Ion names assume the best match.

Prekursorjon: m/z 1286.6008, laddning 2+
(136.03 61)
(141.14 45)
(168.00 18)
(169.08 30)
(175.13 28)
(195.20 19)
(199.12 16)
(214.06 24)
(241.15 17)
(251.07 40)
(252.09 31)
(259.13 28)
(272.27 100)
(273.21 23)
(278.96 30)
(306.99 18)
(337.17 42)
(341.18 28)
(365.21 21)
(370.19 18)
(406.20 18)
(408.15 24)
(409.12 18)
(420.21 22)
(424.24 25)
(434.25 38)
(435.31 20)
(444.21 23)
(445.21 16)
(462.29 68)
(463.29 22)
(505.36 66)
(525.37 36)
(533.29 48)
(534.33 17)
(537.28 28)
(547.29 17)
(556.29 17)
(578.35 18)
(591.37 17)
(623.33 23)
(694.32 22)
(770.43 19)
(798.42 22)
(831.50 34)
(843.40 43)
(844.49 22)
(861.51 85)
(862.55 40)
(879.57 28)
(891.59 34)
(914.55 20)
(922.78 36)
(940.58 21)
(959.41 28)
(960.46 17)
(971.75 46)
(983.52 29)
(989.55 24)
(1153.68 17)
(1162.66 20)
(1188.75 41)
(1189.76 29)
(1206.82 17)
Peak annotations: y1 +R = 175.13; y2 +P = 272.27; y5 +PSS[Phospho] = 623.33; y6 +A = 694.32; y9 +PPA = 959.41; b2 +AP = 169.08; b5 +PGP = 420.21; b6 +L = 533.29; b9 +PPA = 798.42; y3-H3PO4 = 341.18; y5-H3PO4 = 525.37; y9-H3PO4 = 861.51; a2 = 141.14; a6 = 505.36; a9 = 770.43; y21-H3PO4++ or y20++ = 971.75; b6 isotope = 534.33; y9 isotope = 960.46
Top hit: APPGPLPPAASPGPPAAS[Phospho]PPAAPSS[Phospho]PR
Assignment confidence: 75%
Alternatives: APPGPLPPAAS[Phospho]PGPPAASPPAAPSS[Phospho]PR (confidence 20%)
The doubt is over which residue is modified.
Protein: Potassium/sodium hyperpolarization-activated cyclic nucleotide-gated channel 2 (Hcn2, O88703); Protein positions: 733-759; Measured neutral mass: 2571.187 Da

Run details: Sample organism: Mus musculus. For these measurements the instrument was Orbitrap Fusion Lumos. Low-resolution MS/MS; allow 0.5 m/z on fragment masses.